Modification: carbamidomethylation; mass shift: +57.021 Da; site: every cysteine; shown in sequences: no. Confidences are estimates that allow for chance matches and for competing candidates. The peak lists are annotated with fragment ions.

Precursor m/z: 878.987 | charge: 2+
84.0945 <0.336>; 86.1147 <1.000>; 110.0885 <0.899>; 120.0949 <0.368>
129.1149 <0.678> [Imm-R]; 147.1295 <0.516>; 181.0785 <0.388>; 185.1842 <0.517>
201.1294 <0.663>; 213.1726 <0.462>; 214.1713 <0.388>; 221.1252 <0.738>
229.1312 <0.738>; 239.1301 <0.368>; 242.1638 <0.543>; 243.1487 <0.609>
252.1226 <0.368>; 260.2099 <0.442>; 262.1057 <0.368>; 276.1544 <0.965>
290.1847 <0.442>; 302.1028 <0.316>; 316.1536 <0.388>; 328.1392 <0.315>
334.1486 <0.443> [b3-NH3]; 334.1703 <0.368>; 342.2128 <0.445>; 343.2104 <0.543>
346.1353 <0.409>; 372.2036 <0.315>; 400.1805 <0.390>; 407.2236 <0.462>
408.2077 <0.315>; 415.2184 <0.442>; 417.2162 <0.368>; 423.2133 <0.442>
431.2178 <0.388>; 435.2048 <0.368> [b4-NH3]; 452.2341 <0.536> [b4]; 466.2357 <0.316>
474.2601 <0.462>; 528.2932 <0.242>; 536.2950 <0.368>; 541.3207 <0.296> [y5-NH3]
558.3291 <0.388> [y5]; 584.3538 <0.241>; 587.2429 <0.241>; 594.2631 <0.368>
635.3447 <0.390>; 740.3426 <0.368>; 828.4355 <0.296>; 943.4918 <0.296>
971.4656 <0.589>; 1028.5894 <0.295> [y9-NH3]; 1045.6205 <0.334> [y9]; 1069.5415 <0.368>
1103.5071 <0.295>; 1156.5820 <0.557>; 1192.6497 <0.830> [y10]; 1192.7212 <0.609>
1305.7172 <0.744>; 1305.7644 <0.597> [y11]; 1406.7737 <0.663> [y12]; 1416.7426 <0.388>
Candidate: VNHTIFQFLVNVGIR 90%
Explained intensity: 18%
Bonds covered: 5 of 14

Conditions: The sample: organism: Helicobacter pylori. The digestion used trypsin.